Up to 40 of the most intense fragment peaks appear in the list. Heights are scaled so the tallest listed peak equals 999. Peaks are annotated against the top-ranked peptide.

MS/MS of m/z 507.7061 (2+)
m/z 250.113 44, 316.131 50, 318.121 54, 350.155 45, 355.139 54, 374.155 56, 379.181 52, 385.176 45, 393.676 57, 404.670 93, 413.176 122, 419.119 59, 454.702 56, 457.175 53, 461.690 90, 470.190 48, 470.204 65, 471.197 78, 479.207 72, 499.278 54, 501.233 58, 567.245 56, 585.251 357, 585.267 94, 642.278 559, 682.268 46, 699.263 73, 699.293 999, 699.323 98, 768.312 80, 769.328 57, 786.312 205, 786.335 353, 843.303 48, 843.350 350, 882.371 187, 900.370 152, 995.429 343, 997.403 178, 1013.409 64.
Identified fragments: {"b5": 316.131, "y2-17": 318.121, "y6^2": 350.155, "b6-18": 355.139, "y8-18^2": 413.176, "y10-18^2": 470.190, "y10^2": 479.207, "y4-18": 567.245, "y4": 585.251, "y5": 642.278, "y6-17": 682.268, "y6": 699.293, "y7-18": 768.312, "y7": 786.335, "y8": 843.350, "y9-18": 882.371, "y9": 900.370}
Call: GGGGSGGSYC[+57.0215]R (confident)
Precursor mass error: -0.8 ppm
Matched intensity: 64%
Residues whose order the peaks leave open: S8-R11

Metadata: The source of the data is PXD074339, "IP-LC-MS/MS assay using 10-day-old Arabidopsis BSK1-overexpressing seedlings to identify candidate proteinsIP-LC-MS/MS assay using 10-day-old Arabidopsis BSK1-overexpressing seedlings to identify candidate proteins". The sample was sourced from Arabidopsis thaliana. Sample conditions: material: seedlings; time: 10 days; extract: anti-GFP immunoprecipitation. Proteins were digested with trypsin. Fragment spectra were generated by CID and measured on timsTOF Pro.